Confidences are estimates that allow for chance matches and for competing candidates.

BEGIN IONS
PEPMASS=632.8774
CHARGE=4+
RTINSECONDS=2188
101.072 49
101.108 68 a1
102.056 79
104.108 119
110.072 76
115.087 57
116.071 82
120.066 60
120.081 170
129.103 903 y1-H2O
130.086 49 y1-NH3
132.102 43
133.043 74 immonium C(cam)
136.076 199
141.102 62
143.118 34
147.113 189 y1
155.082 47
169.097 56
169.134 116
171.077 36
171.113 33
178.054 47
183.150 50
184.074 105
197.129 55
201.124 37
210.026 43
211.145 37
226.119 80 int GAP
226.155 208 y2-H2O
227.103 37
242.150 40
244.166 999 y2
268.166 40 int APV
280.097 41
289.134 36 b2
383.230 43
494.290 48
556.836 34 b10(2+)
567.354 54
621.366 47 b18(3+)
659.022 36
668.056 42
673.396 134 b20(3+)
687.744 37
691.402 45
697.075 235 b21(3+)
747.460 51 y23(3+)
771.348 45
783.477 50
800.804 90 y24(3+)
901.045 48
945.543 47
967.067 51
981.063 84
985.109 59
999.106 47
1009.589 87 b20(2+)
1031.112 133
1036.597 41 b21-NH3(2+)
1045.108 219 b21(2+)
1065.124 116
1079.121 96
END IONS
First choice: KC(+57.02)GSVVVRLIPAPRGTGIVGAPVPK
Assignment confidence: high
Modifications: carbamidomethylation on C2; Explained intensity: 55%; Bonds covered: 8 of 24; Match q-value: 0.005; Order not shown by the fragments: G3-I10, P11-I18, V19-G20, P22-V23

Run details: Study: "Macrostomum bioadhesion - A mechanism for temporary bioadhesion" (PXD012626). The sample under study is from Macrostomum lignano. The sample: strain: DV1; material: tail tissue; extract: deglycosylated. Digestion protease: Lys-N. Run on Q Exactive, fragmented with HCD.